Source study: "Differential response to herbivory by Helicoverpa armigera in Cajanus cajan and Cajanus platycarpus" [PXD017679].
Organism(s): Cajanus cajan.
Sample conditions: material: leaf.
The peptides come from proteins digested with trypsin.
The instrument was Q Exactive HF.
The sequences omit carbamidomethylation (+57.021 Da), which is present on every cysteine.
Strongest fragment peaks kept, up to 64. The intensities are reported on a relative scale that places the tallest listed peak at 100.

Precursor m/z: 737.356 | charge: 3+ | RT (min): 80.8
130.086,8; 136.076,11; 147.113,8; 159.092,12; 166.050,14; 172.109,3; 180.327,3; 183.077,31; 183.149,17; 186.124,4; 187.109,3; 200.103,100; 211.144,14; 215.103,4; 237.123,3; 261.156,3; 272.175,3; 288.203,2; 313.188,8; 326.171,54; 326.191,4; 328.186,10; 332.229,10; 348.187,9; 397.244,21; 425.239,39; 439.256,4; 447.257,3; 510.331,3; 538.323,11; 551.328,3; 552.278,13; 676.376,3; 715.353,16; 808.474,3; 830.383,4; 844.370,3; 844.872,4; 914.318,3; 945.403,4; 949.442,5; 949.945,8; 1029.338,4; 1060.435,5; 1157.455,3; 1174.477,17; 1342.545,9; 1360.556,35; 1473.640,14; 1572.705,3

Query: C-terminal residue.
K (lysine).

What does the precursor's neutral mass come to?
By the relation M = (m/z − 1.00728) × 3, M is 2209.046 Da.

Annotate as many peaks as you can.
y1 +K (147.113), y3 +GK (332.229), y4 +D (447.257), y6 +HM (715.353), y7 +D (830.383), y8 +D (945.403), y9 +D (1060.435), y10 +N (1174.477), y11 +W (1360.556), y12 +I (1473.640), y13 +V (1572.705), y14^2 +D (844.370), y16^2 +PL (949.442), b2 +AQ (200.103), b3 +I (313.188), y1-NH3 (130.086), y10-NH3 (1157.455), y11-H2O (1342.545), b2-NH3 (183.077), a2 (172.109), int. IP-CO (183.149), int. GK (186.124), int. DV-CO (187.109), int. IP (211.144), int. DV (215.103), int. PLD (326.171), int. LDV (328.186), int. PLDV (425.239), int. IPLD (439.256), int. PLDVI (538.323), immonium W (159.092), y14^2 13C (844.872), y16^2 13C (949.945)

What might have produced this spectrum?
AQIPLDVIWNDDDHMDGKK
Assignment confidence: 99%

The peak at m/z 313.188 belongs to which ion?
What appears at m/z 313.188 is b3, namely the first 3 residues (AQI), charge 1+.